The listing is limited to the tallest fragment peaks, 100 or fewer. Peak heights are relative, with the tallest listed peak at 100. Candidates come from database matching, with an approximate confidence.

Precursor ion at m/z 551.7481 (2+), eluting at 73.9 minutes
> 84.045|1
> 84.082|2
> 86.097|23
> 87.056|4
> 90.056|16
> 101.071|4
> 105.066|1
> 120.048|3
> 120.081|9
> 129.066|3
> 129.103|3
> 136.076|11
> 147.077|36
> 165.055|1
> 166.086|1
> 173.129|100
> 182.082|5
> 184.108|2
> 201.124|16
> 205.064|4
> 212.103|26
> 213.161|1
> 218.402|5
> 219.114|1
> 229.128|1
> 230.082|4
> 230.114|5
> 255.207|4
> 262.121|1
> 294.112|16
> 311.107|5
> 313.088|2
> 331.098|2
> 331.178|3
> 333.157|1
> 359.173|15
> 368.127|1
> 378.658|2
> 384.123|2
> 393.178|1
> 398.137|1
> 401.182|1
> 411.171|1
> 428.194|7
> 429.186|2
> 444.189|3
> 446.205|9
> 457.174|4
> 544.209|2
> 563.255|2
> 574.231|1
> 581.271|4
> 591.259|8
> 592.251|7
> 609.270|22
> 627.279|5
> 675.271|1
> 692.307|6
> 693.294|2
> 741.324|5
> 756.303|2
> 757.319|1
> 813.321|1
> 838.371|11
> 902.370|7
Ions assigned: 90.056 y1; 147.077 y2; 294.112 y3; 457.174 y4; 544.209 y5; 902.370 y8; 201.124 b2; 129.066 y2-H2O; 230.114 y3-CH4SO; 393.178 y4-CH4SO; 627.279 y6-CH4SO; 741.324 y7-CH4SO; 838.371 y8-CH4SO; 173.129 a2; 184.108 int. PN-CO; 205.064 int. M[+15.9949]G; 212.103 int. PN; 262.121 int. NF; 311.107 int. YM[+15.9949]; 359.173 int. PNF; 368.127 int. YM[+15.9949]G; 398.137 int. SYM[+15.9949]; 446.205 int. PNFS; 609.270 int. PNFSY; 756.303 int. PNFSYM[+15.9949]; 86.097 Imm-L/I; 87.056 Imm-N; 120.081 Imm-F; 136.076 Imm-Y
Plausible peptides:
* SIPNFSYM[+15.9949]GA (0.99)
Chemical formula: C49H71N11O16S
Explained intensity: 79%
Bond coverage: 6 of 9
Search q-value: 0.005
Protein: Polyadenylate-binding protein-interacting protein 1 (PAIP1, Q9H074)
Location: 210-219
Taxon: Homo sapiens
Precursor neutral mass: 1101.482 Da
Order taken from the database: S1-I2, P3-F5

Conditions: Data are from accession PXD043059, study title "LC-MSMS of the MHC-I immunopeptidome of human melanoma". The material is from Homo sapiens. Recorded for this sample: extract: MHC class I immunoprecipitated peptides. Enzyme field: none; sample not digested. Acquisition instrument: orbitrap.